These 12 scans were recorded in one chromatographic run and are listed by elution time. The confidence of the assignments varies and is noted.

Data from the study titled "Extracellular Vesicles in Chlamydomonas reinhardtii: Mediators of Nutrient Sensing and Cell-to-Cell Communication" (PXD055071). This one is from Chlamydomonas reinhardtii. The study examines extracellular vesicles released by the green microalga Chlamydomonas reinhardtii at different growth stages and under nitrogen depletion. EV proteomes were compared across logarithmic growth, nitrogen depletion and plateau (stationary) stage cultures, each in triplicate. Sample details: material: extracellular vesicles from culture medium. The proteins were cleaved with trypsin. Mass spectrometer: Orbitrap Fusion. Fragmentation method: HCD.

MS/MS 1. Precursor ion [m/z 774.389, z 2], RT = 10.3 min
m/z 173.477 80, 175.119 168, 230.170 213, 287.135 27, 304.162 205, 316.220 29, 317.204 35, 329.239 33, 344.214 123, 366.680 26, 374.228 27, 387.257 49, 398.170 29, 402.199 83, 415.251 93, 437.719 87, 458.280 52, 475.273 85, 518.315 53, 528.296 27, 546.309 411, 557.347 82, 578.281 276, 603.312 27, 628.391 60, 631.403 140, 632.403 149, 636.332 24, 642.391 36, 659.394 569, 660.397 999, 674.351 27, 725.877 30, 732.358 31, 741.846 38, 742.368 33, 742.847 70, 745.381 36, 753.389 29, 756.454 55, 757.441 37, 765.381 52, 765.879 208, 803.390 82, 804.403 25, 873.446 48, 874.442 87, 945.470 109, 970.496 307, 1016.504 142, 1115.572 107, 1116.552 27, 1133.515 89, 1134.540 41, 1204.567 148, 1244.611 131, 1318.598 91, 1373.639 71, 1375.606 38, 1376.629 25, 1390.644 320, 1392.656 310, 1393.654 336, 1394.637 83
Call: [TMT6plex]-NAM[Dioxidation]PGAAAAVEER (high)
Intensity explained: 38%
What each peak is:
ion	m/z
y10	970.50
b3	578.28
cleaved tag	230.17
parent-NH3++	765.88
y2	304.16
y1	175.12
y12	1204.57
b9	1016.50
b11	1244.61
b1	344.21
b8	945.47
b10	1115.57
b2	415.25
y11	1133.52
b7	874.44
b6	803.39
b12	1373.64
parent-H2O++	765.38
a2	387.26
y9	873.45
y7	745.38
b5	732.36
a1	316.22
y2-NH3	287.14
y5	603.31
y6	674.35

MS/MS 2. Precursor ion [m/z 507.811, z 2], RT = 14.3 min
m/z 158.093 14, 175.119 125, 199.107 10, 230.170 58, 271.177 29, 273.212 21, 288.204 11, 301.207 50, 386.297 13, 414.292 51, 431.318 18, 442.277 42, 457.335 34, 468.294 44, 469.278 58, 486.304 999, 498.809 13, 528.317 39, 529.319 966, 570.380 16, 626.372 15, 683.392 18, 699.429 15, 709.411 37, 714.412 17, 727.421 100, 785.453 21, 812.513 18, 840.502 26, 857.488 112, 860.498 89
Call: [TMT6plex]-ALDPTIR (very high)
Intensity explained: 87%; Peptide ends: one end was not made by the enzyme
What each peak is:
ion	m/z
y4	486.30
b3	529.32
y1	175.12
b5	727.42
y4-NH3	469.28
cleaved tag	230.17
b2	414.29
b1	301.21
y4-H2O	468.29
b5-H2O	709.41
y2-NH3	271.18
b6	840.50
a1	273.21
a6	812.51
y6	714.41
a5	699.43
b4	626.37
y1-NH3	158.09
parent-H2O++	498.81
a2	386.30
y2	288.20
int(PT)	199.11

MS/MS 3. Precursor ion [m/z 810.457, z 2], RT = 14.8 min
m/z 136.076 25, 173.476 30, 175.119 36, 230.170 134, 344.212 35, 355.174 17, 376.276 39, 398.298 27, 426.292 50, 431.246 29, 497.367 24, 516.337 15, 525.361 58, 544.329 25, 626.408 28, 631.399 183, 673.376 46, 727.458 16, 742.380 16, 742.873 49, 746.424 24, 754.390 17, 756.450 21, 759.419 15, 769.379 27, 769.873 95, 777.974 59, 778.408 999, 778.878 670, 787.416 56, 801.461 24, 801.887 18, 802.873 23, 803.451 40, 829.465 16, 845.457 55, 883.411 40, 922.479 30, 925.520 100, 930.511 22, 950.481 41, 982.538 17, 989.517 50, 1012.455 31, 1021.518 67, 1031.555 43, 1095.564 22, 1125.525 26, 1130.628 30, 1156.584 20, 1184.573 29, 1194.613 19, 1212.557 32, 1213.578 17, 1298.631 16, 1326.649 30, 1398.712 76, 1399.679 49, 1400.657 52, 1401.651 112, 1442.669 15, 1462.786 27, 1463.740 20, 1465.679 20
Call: [TMT6plex]-PVVTTM[Oxidation]DGPTK[TMT6plex] (moderate)
What each peak is:
ion	m/z
y4	631.40
cleaved tag	230.17
b7-CH4SO	925.52
b3	525.36
b7	989.52
b2	426.29
y8-CH4SO	1031.56
y1	376.28
y9-CH4SO	1130.63
b4	626.41
a2	398.30
parent-H2O++	801.46
a3	497.37
y5	746.42
y7-CH4SO	930.51
y8	1095.56
y9	1194.61
b8-CH4SO	982.54
y6-CH4SO	829.47
b5	727.46

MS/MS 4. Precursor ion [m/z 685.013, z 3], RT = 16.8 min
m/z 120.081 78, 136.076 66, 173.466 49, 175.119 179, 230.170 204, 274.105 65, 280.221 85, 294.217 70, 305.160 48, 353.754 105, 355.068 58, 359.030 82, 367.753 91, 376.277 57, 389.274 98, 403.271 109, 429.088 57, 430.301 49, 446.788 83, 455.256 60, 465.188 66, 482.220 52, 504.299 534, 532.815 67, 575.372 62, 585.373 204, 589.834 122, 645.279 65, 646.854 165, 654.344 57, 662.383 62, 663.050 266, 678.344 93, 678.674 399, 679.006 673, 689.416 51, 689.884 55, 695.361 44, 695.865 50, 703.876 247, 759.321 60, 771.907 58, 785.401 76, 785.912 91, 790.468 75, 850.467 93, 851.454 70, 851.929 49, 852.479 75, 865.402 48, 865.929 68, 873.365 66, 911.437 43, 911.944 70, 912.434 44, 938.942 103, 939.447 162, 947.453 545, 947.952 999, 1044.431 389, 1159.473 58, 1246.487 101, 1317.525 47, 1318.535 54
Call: [TMT6plex]-K[TMT6plex]FASN[Deamidated]GNNNYC[Carbamidomethyl]FR selected as M+2 (high)
Intensity explained: 55%
What each peak is:
ion	m/z
parent-NH3+++ isotope	679.01
b5++	504.30
parent-NH3+++	678.67
y8	1044.43
b9++	703.88
cleaved tag	230.17
y1	175.12
b8++	646.85
b12++ isotope	939.45
b7++	589.83
b3++	403.27
b12++	938.94
y10	1246.49
parent-H2O+++	678.34
b2++	367.75
b4++	446.79
F immonium	120.08
b10++	785.40
b1++	294.22
b6++	532.82
y3-NH3	465.19
Y immonium	136.08
y6	873.37
y4	645.28
int(ASN[Deamidated])	274.11
y5	759.32
y9	1159.47
y11 isotope	1318.54
y3	482.22
b9-NH3++ isotope	695.87
y2-NH3	305.16
y11	1317.53
b9-NH3++	695.36

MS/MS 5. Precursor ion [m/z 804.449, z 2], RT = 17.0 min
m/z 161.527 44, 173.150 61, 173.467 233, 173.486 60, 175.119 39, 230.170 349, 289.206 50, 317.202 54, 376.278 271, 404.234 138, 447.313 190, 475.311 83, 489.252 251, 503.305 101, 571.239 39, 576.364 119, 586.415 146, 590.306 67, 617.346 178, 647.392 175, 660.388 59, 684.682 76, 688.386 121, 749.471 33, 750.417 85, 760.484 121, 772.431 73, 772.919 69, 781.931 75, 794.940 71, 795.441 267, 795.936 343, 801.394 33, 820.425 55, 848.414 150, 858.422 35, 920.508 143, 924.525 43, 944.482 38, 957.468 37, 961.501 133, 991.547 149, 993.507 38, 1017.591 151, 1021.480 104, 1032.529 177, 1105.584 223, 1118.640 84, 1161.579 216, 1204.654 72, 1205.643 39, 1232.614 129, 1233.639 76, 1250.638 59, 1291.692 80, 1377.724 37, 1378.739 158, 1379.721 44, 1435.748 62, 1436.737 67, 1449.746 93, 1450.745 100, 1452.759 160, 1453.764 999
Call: [TMT6plex]-GSDTPGGGYPLK[TMT6plex] selected as M+1 (very high)
Intensity explained: 30%
What each peak is:
ion	m/z
cleaved tag	230.17
parent-NH3++ isotope	795.94
y1	376.28
parent-NH3++	795.44
b3	489.25
y10++	617.35
y8	1017.59
y3	586.42
b9	1021.48
y9	1118.64
parent-H2O++	794.94
b4	590.31
b8	858.42
y4	749.47
b7	801.39

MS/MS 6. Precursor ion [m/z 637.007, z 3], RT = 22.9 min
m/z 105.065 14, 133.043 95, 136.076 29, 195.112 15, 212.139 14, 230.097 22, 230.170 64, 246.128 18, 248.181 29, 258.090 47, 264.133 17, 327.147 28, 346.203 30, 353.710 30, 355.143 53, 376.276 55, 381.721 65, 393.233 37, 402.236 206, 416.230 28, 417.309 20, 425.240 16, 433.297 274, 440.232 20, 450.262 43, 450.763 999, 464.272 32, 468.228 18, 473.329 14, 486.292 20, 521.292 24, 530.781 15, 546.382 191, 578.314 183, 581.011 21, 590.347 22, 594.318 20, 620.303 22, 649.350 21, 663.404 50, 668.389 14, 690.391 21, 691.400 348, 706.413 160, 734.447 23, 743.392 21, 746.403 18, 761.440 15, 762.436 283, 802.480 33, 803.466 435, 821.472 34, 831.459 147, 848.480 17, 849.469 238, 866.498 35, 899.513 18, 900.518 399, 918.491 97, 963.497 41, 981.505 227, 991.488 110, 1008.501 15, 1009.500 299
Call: [TMT6plex]-YAGGLASC[Carbamidomethyl]PPC[Carbamidomethyl]LGK[TMT6plex] (very high)
Intensity explained: 86%; Peptide ends: one end was not made by the enzyme
What each peak is:
ion	m/z
y6++	450.76
y5	803.47
y6	900.52
b5	691.40
b8	1009.50
b6	762.44
y2	433.30
b7	849.47
a8	981.51
y5++	402.24
y3	546.38
b4	578.31
y4	706.41
b7-H2O	831.46
b8-H2O	991.49
C(cam) immonium	133.04
cleaved tag	230.17
y1	376.28
int(C[Carbamidomethyl]PP)	355.14
a5	663.40
int(C[Carbamidomethyl]P)	258.09
b1	393.23
a7	821.47
b2	464.27
y4++	353.71
Y immonium	136.08
b3	521.29
int(C[Carbamidomethyl]P-CO)	230.10
int(PPC[Carbamidomethyl]L)	468.23
y7++	530.78
int(PP)	195.11

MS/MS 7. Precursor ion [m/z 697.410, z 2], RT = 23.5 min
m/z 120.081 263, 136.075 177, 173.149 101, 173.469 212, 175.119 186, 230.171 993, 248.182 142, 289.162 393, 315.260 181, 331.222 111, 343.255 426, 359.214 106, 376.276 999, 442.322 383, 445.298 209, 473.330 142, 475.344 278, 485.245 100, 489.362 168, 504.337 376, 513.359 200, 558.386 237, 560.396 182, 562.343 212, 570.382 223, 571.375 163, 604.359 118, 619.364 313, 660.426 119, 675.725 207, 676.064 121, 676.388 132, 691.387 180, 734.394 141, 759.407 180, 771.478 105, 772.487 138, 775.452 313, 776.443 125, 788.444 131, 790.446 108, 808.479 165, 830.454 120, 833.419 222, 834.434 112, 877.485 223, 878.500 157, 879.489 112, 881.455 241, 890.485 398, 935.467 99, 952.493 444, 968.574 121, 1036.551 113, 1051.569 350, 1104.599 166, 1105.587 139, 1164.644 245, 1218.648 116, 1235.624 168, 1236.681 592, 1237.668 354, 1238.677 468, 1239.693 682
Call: [TMT6plex]-LVAFDN[Deamidated]QK[TMT6plex] (very high)
Intensity explained: 41%
What each peak is:
ion	m/z
y1	376.28
cleaved tag	230.17
y6	952.49
b1	343.26
b6	890.49
b2	442.32
y2	504.34
y7	1051.57
b5	775.45
y3	619.36
F immonium	120.08
y5	881.46
b3	513.36
a1	315.26
y4	734.39
b4	660.43
y6-NH3	935.47

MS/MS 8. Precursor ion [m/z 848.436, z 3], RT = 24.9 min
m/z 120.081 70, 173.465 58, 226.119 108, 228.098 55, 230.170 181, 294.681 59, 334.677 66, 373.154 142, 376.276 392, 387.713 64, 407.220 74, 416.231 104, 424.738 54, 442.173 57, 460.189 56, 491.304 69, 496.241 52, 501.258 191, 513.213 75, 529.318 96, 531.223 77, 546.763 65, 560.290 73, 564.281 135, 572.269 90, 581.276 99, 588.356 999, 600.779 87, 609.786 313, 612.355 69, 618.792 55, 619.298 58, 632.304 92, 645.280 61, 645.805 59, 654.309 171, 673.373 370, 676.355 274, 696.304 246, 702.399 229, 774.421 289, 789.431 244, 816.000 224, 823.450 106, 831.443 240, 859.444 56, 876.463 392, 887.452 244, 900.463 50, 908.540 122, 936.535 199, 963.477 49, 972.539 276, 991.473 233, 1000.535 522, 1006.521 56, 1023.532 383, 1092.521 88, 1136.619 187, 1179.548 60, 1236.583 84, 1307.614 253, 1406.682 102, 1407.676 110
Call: [TMT6plex]-GESGLTGC[Carbamidomethyl]TSGAVLFSSNPDK[TMT6plex] selected as M+1 (very high)
Intensity explained: 52%
What each peak is:
ion	m/z
y3	588.36
y6	876.46
y1	376.28
y7	1023.53
b5	673.37
b6	774.42
b12	1307.61
y5	789.43
b7	831.44
b8	991.47
y4	702.40
y8	1136.62
cleaved tag	230.17
b13 isotope	1407.68
b2	416.23
b13	1406.68
b9	1092.52
b11	1236.58
b4	560.29
F immonium	120.08
y2	491.30
b10	1179.55
y3++	294.68
y6-NH3	859.44
a8	963.48

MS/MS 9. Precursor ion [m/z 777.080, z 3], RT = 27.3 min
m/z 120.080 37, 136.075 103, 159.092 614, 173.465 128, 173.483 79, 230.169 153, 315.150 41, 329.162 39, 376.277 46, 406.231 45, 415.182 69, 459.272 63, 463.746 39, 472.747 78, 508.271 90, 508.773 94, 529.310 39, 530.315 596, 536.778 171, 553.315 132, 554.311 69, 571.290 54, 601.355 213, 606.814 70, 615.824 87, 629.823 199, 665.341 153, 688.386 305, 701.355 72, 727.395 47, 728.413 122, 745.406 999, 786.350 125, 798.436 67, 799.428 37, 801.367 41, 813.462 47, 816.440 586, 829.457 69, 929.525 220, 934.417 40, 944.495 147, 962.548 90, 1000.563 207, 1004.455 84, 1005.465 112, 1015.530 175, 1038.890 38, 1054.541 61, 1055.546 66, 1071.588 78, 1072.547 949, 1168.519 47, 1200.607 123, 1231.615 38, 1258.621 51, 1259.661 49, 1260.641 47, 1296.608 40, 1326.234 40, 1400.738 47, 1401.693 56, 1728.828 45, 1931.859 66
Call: [TMT6plex]-TGAAPTTDAGWAALAGSAN[Ammonia-loss]GK[TMT6plex] (moderate)
What each peak is:
ion	m/z
y6	745.41
b10	1072.55
W immonium	159.09
b4	530.32
y7	816.44
y5	688.39
y8	929.53
y4	601.36
y9	1000.56
b9	1015.53
cleaved tag	230.17
b8	944.50
b6	728.41
y10	1071.59
int(PTTD)	415.18
b7	829.46
y7-H2O	798.44
b10-H2O isotope	1055.55
b3	459.27
b10-H2O	1054.54
b11	1258.62
y6-H2O	727.40
y1	376.28
int(WAA)	329.16
y7-NH3	799.43

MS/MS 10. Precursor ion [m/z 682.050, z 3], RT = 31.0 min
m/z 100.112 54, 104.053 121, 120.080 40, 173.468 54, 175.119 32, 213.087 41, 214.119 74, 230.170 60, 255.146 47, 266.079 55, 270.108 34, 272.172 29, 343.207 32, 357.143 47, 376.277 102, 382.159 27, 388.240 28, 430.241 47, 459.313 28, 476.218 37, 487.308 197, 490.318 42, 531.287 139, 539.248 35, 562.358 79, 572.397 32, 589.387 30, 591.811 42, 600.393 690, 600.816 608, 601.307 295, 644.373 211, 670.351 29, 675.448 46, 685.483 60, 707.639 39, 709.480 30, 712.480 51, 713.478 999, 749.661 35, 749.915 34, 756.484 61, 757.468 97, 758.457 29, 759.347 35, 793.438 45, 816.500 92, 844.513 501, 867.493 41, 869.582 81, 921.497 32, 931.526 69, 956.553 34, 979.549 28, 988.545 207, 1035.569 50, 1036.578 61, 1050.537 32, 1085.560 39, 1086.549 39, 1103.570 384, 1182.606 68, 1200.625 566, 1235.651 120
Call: [TMT6plex]-GTVLLMPN[Deamidated]GSSIITSAPR (high)
Intensity explained: 73%
What each peak is:
ion	m/z
b5	713.48
b4	600.39
y12++	600.82
y12	1200.63
b6	844.51
y11	1103.57
y6	644.37
y10	988.55
b3	487.31
y5	531.29
M immonium	104.05
y9	931.53
y12-H2O	1182.61
cleaved tag	230.17
a5	685.48
y4	430.24
y2-NH3	255.15
int(PN[Deamidated]GS)	357.14
y12-H2O++	591.81
int(PN[Deamidated])	213.09
y11-NH3	1086.55
y11-H2O	1085.56
int(PN[Deamidated]G)	270.11
y3	343.21
y1	175.12
a4	572.40
y2	272.17
b2	388.24
a3	459.31

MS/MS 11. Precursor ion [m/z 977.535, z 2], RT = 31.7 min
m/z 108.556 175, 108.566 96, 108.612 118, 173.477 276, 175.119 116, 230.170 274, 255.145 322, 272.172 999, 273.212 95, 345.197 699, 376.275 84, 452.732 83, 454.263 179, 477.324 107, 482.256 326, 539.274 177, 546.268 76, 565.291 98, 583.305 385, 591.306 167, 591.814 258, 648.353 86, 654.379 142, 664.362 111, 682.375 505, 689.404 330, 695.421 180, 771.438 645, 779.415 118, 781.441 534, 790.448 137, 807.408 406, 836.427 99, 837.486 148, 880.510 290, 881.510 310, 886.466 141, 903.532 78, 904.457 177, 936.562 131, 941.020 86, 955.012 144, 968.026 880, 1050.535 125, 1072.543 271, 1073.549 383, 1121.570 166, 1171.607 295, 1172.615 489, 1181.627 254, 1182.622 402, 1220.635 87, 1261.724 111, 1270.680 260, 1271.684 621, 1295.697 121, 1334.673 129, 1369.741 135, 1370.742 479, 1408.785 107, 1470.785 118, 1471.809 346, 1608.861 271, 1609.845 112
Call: [TMT6plex]-DHTVVVWDLLSGEPR selected as M+2 (high)
Intensity explained: 62%
What each peak is:
ion	m/z
y2	272.17
b1	345.20
y7	771.44
y11 isotope	1271.68
b5	781.44
b4	682.38
y10 isotope	1172.62
y12 isotope	1370.74
b8 isotope	1182.62
b3	583.31
y9 isotope	1073.55
b2	482.26
y2-NH3	255.15
b6 isotope	881.51
y10	1171.61
b6	880.51
cleaved tag	230.17
y9	1072.54
y11	1270.68
b8	1181.63
a2	454.26
b8++	591.31
a4	654.38
y8	886.47
y12	1369.74
y13	1470.79
y1	175.12
b4-H2O	664.36
b3-H2O	565.29

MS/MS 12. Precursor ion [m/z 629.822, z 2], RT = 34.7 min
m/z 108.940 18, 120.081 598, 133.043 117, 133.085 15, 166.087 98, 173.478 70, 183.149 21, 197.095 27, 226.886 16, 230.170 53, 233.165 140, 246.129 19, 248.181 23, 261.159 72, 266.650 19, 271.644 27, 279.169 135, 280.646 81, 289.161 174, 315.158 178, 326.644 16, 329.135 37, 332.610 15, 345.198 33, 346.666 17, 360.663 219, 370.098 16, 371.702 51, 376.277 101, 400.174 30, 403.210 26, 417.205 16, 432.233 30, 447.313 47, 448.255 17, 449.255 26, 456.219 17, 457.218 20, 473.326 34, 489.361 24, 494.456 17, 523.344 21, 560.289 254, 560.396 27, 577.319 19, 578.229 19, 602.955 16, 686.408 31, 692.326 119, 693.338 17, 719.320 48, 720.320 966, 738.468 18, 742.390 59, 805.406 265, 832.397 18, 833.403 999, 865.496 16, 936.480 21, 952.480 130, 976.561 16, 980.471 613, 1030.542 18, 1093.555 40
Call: [TMT6plex]-DSQC[Carbamidomethyl]IFLF (very high)
Intensity explained: 70%; Peptide ends: one end was not made by the enzyme
What each peak is:
ion	m/z
b5	833.40
b4	720.32
b6	980.47
F immonium	120.08
a5	805.41
b3	560.29
y2	279.17
a6	952.48
a4	692.33
C(cam) immonium	133.04
y1	166.09
y2-H2O	261.16
cleaved tag	230.17
b7	1093.56
b1	345.20
b2	432.23